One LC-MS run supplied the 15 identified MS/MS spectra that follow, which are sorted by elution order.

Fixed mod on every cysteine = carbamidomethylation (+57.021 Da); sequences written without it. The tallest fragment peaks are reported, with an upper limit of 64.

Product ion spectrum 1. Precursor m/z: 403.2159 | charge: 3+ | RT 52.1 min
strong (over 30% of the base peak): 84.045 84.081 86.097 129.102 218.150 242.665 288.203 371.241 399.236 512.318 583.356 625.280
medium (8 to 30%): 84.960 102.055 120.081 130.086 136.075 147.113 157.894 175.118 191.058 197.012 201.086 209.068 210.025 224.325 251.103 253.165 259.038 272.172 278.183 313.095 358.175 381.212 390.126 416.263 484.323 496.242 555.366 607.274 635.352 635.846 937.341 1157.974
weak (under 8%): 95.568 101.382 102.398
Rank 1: IREIAEDYAK, probability 99%
Stretches of unproven order: I1-E3
Fragment annotation:
84.05 immonium E-H2O
84.08 immonium K-NH3
86.10 immonium L/I
102.06 immonium E
129.10 y1-H2O
130.09 y1-NH3
136.08 immonium Y
147.11 y1
201.09 int(AE)
218.15 y2
253.17 b2-NH3
371.24 a3
381.21 y3
399.24 b3
484.32 a4
496.24 y4
512.32 b4
583.36 b5
607.27 y5-H2O
625.28 y5

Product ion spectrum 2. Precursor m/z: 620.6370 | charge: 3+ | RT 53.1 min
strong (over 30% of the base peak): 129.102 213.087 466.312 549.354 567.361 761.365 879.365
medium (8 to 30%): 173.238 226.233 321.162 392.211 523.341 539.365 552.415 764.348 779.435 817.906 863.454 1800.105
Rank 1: RVPLTPDTTDQEDSSAK, probability 90%
Stretches of unproven order: R1-L4, P6-D7, Q11-D13, S14-K17
Fragment annotation:
129.10 y1-H2O
213.09 int(PD)
392.21 y4
466.31 b4
539.37 a5
549.35 b5-H2O
567.36 b5
764.35 y7
779.44 b7
863.45 b8-NH3
879.37 y8

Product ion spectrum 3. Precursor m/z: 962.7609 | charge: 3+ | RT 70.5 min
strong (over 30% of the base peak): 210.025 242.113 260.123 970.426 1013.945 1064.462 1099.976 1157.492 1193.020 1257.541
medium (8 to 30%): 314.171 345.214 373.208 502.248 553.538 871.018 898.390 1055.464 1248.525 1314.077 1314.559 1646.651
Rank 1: TSAIEADATSGSGSTTMEEEQRQQSER, probability 90%
Stretches of unproven order: T1-A3, G11-S12, G13-Q24, S25-R27
Fragment annotation:
242.11 b3-H2O
260.12 b3
314.17 int(AIE)
345.21 a4
373.21 b4
502.25 b5
898.39 y15++
970.43 y17++
1013.95 y18++
1055.46 y19-H2O++
1064.46 y19++
1099.98 y20++
1157.49 y21++
1193.02 y22++
1248.53 b24++
1257.54 y23++
1314.08 y24++

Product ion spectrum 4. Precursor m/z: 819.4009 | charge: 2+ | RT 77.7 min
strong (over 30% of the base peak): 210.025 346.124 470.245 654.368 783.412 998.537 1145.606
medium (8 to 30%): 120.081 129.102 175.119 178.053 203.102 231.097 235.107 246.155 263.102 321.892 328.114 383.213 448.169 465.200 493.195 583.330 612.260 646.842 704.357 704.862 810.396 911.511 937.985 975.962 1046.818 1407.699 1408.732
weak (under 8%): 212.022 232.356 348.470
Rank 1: TEDFFSKEAISHAR, probability 99%
Organism: Trypanosoma cruzi
Stretches of unproven order: T1-E2
Fragment annotation:
120.08 immonium F
175.12 y1
203.10 a2
231.10 b2
235.11 int(FS)
246.16 y2
263.10 int(DF)
328.11 b3-H2O
346.12 b3
383.21 y3
465.20 a4
470.25 y4
493.20 b4
583.33 y5
646.84 y11++
654.37 y6
704.36 y12++
783.41 y7
810.40 prec-H2O++
911.51 y8
998.54 y9
1145.61 y10
1407.70 y12

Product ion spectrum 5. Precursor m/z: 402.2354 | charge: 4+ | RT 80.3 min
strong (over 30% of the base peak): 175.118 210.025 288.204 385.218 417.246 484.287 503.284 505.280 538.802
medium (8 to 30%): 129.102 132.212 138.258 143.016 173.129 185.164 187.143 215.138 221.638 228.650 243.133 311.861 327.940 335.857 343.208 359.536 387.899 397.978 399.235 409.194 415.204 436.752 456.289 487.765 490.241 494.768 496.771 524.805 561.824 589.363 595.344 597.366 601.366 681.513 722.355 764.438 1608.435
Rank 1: LRDVLHRDALELR, probability 99%
Stretches of unproven order: L1-D3, R7-D8
Fragment annotation:
175.12 y1
215.14 int(LE-CO)
243.13 int(LE)
288.20 y2
335.86 b8+++
359.54 b9+++
385.22 b3
397.98 prec-NH3++++
399.24 y3-H2O
409.19 int(HRD)
417.25 y3
436.75 y7++
456.29 a4
484.29 b4
494.77 b8-NH3++
496.77 y8-NH3++
503.28 b8++
505.28 y8++
538.80 b9++
561.82 y9++
595.34 b10++
597.37 b5
601.37 y5

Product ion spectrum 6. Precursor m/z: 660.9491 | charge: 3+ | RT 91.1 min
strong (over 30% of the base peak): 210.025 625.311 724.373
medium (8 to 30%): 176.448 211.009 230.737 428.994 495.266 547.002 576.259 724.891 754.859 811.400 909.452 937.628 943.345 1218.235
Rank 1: GHQMDEGGMEGQVYWTR, probability 90%
Stretches of unproven order: G1-M9, G11-Q12, Y14-R17
Fragment annotation:
576.26 y9-H2O++
625.31 y4
724.37 y5
909.45 y7
943.35 b9

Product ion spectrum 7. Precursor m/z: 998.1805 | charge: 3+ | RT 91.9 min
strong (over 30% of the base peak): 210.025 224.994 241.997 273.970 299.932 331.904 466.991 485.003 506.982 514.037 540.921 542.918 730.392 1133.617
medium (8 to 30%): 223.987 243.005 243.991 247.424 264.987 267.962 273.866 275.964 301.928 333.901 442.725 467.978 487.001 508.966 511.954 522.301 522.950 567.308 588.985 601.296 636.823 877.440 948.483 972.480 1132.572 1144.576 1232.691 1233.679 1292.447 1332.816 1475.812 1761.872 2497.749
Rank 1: NSGATRVNTATAGAASSGSVVGKAFPVCNLK, probability 90%
Organism: Trypanosoma cruzi
Stretches of unproven order: N1-A10, T11-A12, A15-S17, G18-V20, G22-K23, A24-F25, P26-K31
Fragment annotation:
567.31 y10++
601.30 b13++
636.82 b14++
730.39 y6
948.48 y8
972.48 b10
1133.62 y10
1144.58 b12
1232.69 y11
1475.81 y14

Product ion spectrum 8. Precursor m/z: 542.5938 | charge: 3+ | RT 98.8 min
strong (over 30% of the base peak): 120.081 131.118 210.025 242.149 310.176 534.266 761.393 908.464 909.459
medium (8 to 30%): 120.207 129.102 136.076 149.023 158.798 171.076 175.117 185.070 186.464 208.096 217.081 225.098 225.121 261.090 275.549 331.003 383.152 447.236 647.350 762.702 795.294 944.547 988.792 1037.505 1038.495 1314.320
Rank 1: LQTDMEFNLSHYK, probability 99%
Stretches of unproven order: L1-Q2, T3-M5, Y12-K13
Fragment annotation:
120.08 immonium F
129.10 y1-H2O
136.08 immonium Y
217.08 int(TD)
225.10 int(SH)
225.12 b2-NH3
242.15 b2
261.09 int(ME)
310.18 y2
447.24 y3
534.27 y4
647.35 y5
761.39 y6
908.46 y7
1037.51 y8

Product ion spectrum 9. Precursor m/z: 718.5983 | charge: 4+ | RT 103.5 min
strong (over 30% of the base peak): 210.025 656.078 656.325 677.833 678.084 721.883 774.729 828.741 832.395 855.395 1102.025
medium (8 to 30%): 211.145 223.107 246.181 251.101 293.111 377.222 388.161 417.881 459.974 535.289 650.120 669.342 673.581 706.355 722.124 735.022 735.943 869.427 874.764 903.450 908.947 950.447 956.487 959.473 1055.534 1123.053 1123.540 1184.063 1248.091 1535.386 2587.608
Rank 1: YSHYVRPPTERDFPATVGEYEMVK, probability 90%
Stretches of unproven order: Y4-P7, P8-A15, G18-E19, Y20-E21, V23-K24
Fragment annotation:
223.11 a2
246.18 y2
251.10 b2
377.22 y3
388.16 b3
656.08 y22++++
656.33 y22++++ 13C
677.83 y23++++
678.08 y23++++ 13C
735.02 b19+++
828.74 y21+++
832.40 b21+++
855.40 y7
903.45 b7
908.95 b15++
950.45 b16-H2O++
959.47 b16++
1102.03 b19++
1248.09 b21++

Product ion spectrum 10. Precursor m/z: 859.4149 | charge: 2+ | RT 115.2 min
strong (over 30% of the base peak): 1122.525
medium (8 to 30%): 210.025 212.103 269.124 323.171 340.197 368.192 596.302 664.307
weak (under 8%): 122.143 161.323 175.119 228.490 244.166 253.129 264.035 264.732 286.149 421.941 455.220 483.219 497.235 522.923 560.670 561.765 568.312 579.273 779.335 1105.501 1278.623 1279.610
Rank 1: LDPNGVPFVDMQTER, probability 90%
Organism: Trypanosoma cruzi
Stretches of unproven order: L1-N4, P7-V9, M11-E14
Fragment annotation:
175.12 y1
212.10 int(PN)
269.12 int(PNG)
286.15 y2-H2O
368.19 int(PNGV)
497.24 b5
561.77 y9++
568.31 a6
579.27 b6-NH3
596.30 b6
664.31 y5
779.34 y6
1105.50 y9-NH3
1122.53 y9
1278.62 y11

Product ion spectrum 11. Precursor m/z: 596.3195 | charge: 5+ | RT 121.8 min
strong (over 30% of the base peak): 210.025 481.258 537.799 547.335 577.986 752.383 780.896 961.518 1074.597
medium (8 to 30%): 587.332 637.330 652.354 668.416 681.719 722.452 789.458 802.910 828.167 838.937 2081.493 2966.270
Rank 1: AGTHGSQLSNPRSPLTAEVLGDELMKIR, probability 90%
Stretches of unproven order: A1-L8, S9-T16, A17-E18, G21-D22, E23-L24, M25-R28
Fragment annotation:
481.26 y8++
537.80 y9++
547.34 y4
587.33 y10++
752.38 b8
789.46 y6
802.91 b16++
961.52 y8
1074.60 y9

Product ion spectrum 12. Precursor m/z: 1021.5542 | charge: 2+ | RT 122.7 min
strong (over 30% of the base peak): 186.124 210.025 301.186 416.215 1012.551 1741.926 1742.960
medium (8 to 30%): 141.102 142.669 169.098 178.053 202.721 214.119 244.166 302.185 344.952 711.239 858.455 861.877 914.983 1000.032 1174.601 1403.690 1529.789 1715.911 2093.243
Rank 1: NVLSSLTNNRPGFIIDGPK, probability 90%
Stretches of unproven order: N1-V2, S4-I15, P18-K19
Fragment annotation:
186.12 a2
214.12 b2
244.17 y2
301.19 y3
416.22 y4
858.46 y16++
1012.55 prec-H2O++
1715.91 y16
1741.93 b16

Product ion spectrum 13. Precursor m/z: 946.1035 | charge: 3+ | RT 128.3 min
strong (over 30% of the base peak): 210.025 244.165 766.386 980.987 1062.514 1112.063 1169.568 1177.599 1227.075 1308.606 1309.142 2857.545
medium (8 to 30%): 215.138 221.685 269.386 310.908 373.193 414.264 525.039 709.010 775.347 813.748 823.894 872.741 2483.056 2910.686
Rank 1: GYYDDVYWKDFFAGSREHLNEPK, probability 90%
Stretches of unproven order: G1-Y2, W8-K9, F11-E21, P22-K23
Fragment annotation:
244.17 y2
766.39 y13++
823.89 y14++
872.74 y21+++
980.99 y16++
1062.51 y17++
1112.06 y18++
1169.57 y19++
1227.08 y20++
1308.61 y21++

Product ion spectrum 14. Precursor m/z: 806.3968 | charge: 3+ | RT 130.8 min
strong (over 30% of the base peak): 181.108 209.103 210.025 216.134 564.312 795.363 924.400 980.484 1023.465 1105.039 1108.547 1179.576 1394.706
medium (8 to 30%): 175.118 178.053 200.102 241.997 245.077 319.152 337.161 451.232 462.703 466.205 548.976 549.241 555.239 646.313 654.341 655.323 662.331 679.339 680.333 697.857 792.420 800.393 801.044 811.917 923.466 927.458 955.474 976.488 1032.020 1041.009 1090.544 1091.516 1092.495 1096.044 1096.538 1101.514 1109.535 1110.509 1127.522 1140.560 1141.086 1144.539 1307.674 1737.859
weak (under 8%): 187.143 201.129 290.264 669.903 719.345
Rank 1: HAQETLDEVSKAQGMLDLFER, probability 99%
Stretches of unproven order: T5-L6, F19-E20
Fragment annotation:
175.12 y1
181.11 a2
200.10 int(AQ)
209.10 b2
216.13 int(SK)
245.08 int(DE)
319.15 b3-H2O
337.16 b3
451.23 y3
462.70 b8++
466.21 b4
549.24 b5-H2O
564.31 y4
646.31 b12-H2O++
654.34 y11++
655.32 b12++
662.33 b6-H2O
679.34 y5
680.33 b6
697.86 y12++
719.35 b13++
792.42 y6
795.36 b7
800.39 prec-H2O+++
811.92 y14++
923.47 y7
924.40 b8
976.49 y17++
980.48 y8
1023.47 b9
1032.02 y18-H2O++
1041.01 y18++
1090.54 y9-H2O
1091.52 y9-NH3
1092.50 b10-H2O
1096.04 y19-H2O++
1096.54 y19-NH3++
1105.04 y19++
1108.55 y9
1110.51 b10
1140.56 y20++
1179.58 y10
1307.67 y11
1394.71 y12
1737.86 y15

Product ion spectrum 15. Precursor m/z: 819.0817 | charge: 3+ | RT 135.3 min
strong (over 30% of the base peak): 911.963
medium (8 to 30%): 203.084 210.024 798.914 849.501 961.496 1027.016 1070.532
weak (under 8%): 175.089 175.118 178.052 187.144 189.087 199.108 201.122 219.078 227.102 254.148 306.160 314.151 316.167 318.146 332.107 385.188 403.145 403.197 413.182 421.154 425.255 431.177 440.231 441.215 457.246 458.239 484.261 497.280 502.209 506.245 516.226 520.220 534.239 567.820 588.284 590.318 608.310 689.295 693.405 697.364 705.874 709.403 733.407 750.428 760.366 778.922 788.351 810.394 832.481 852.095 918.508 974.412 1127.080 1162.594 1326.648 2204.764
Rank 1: MALSMVPEWFEVADVPRPPQR, probability 99%
Stretches of unproven order: P7-E8, F10-E11, V12-D14, P16-R17, P18-Q20
Fragment annotation:
175.09 a2
175.12 y1
199.11 int(PE-CO)
201.12 int(LS)
203.08 b2
219.08 int(SM)
227.10 int(PE)
316.17 b3
318.15 int(SMV)
385.19 b4-H2O
403.20 b4
413.18 int(PEW)
425.26 y7++
497.28 y4
506.25 a5
516.23 b5-H2O
534.24 b5
567.82 y10++
697.36 y12-NH3++
705.87 y12++
733.41 y6-NH3
750.43 y6
798.91 y13++
832.48 y7-NH3
849.50 y7
911.96 y15++
961.50 y16++
1027.02 y17++
1070.53 y18++
1127.08 y19++
1162.59 y20++

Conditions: Species in the dataset: Leishmania tarentolae and Trypanosoma cruzi cruzi. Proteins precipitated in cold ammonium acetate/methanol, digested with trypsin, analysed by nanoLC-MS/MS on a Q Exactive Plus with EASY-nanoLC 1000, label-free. The protein sample was treated with trypsin for digestion.